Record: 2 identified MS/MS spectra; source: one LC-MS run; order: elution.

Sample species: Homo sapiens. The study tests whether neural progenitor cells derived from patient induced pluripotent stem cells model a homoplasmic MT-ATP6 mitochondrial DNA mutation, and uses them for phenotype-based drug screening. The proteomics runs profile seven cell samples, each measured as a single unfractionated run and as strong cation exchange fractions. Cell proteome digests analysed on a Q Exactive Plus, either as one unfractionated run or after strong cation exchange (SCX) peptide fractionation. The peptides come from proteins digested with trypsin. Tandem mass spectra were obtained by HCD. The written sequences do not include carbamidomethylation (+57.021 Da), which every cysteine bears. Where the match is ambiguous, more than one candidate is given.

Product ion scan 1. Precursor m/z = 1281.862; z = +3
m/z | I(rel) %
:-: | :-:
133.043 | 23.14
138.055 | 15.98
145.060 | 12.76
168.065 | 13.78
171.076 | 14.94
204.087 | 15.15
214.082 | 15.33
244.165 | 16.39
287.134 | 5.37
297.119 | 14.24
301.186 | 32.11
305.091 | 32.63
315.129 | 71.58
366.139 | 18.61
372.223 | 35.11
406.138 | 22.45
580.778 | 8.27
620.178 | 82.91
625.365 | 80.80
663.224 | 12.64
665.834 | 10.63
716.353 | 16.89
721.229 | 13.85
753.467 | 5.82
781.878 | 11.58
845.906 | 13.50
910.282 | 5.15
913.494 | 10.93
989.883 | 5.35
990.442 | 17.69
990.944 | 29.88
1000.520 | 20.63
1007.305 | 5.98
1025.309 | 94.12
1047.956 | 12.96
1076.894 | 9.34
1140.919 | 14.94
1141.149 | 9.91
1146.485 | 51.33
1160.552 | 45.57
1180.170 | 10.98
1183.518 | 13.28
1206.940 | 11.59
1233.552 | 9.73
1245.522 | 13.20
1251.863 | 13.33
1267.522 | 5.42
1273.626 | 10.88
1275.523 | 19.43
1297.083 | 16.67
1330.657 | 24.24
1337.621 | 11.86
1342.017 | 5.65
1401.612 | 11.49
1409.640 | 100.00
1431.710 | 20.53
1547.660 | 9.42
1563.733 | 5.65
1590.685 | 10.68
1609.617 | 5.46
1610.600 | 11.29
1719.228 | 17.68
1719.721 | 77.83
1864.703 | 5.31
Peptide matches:
- SGCTPCSCDPQGAVRDDCEQMTGLCSCKPGVAGPK isolated at M+1, high, 90%
Identified fragments: 133.04 immonium C(cam), 145.06 b2+, 244.17 y2+, 301.19 y3+, 305.09 b3+, 372.22 y4+, 406.14 b4+, 580.78 y11++, 620.18 int(PCSCD), 625.37 y7+, 663.22 b6+, 665.83 y13++, 716.35 y14++, 753.47 y8+, 781.88 y15++, 845.91 y16++, 910.28 b8+, 913.49 y9+, 990.44 y18++, 990.94 y18++ isotope, 1000.52 y10+, 1007.31 b9-H2O+, 1025.31 b9+, 1047.96 y19++, 1076.89 b19++, 1140.92 b20++, 1160.55 y11+, 1180.17 y32+++, 1183.52 y21++, 1273.63 y12+, 1275.52 p-H2O+++, 1297.08 y24++, 1330.66 y13+, 1342.02 b24++, 1409.64 y26++, 1431.71 y14+, 1590.69 y29++, 1609.62 b28++, 1719.23 y31++, 1719.72 y31++ isotope

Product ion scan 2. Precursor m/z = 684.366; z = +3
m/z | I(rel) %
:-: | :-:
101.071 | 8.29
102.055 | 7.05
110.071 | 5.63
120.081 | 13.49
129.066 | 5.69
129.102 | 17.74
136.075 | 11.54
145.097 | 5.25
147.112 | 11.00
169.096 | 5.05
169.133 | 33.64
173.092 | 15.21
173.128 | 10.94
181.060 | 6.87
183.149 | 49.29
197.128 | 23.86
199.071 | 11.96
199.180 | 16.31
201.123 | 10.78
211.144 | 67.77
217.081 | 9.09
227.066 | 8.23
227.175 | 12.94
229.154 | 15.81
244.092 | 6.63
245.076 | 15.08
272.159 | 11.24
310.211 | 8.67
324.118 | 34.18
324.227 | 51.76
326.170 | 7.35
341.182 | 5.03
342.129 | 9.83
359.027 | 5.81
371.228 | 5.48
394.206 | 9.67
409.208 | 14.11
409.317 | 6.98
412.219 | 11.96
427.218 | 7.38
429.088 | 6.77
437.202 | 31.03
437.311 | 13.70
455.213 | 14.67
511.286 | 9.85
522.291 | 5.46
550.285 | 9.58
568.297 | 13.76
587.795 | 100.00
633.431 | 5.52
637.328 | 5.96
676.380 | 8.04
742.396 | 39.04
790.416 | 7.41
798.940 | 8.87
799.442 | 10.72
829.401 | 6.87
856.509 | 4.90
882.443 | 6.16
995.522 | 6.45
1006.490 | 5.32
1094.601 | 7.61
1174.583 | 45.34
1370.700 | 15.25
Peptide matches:
- EDPLIIPVPASENPFREK, very high, 99%
Identified fragments: 102.06 a1+, 120.08 immonium F, 129.10 y1-H2O+, 147.11 y1+, 169.10 int(PA), 169.13 int(PV-CO), 183.15 int(PL-CO), 197.13 int(PV), 199.18 int(LI-CO), 211.14 int(PL), 217.08 a2+, 227.07 b2-H2O+, 227.18 int(LI), 244.09 int(EN), 245.08 b2+, 310.21 int(IPV), 324.12 b3-H2O+, 324.23 int(PLI), 326.17 int(DPL), 342.13 b3+, 427.22 a4+, 437.20 b4-H2O+, 437.31 int(PLII), 455.21 b4+, 550.29 b5-H2O+, 568.30 b5+, 587.80 y10++, 633.43 int(PLIIPV), 637.33 y11++, 676.38 y5+, 742.40 y13++, 790.42 y6+, 798.94 y14++, 799.44 y14++ isotope, 1006.49 y8+, 1174.58 y10+, 1370.70 y12+